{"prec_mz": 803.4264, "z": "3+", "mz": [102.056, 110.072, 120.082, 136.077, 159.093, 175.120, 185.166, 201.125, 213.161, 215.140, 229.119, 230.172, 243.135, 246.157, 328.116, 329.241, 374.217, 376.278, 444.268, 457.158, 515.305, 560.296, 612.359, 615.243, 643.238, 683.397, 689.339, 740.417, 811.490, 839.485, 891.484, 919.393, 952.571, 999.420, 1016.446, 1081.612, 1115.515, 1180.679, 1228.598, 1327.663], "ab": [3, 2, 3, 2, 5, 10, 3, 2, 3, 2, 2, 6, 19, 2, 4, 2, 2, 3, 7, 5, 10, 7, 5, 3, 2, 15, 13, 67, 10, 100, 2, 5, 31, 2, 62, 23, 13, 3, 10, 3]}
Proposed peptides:
1. (tmt)-VDAPAGVLEVLVPDDEWQAR (prob. 99%)
Elemental formula: C105[13C]4H171N26[15N]O34
Calculated mass: 2407.2586 Da
Error: -0.5 ppm
Intensity explained: 97%
Bond coverage: 18 of 19
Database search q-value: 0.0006
Protein's organism: Cupriavidus necator
Neutral mass: 2407.257 Da
Order not shown by the fragments: none
Peaks accounted for: b7 (839.485), b6 (740.417), y8 (1016.446), b8 (952.571), b9 (1081.612), internal LE (243.135), b5 (683.397), y9 (1115.515), y5 (689.339), y10 (1228.598), a7 (811.490), y1 (175.120), b3 (515.305), y4 (560.296), b2 (444.268), intact tag (230.172), b4 (612.359), y7 (919.393), internal PDDE (457.158), imm W (159.093), internal PDD (328.116), b10 (1180.679), imm E (102.056), internal VL (213.161), y11 (1327.663), internal VL-CO (185.166), y8-NH3 (999.420), y2 (246.157), internal LE-CO (215.140), internal EV-CO (201.125), internal PDDEW (643.238), internal EV (229.119), y3 (374.217), b1 (329.241)

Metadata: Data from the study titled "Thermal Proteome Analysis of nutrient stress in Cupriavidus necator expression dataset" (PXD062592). The sample originates from Cupriavidus necator H16. The sample: strain: H16; material: cells. Cleaved with trypsin. Mass spectrometer: Q Exactive. The software merged each recognised isotope cluster into one peak at charge 1.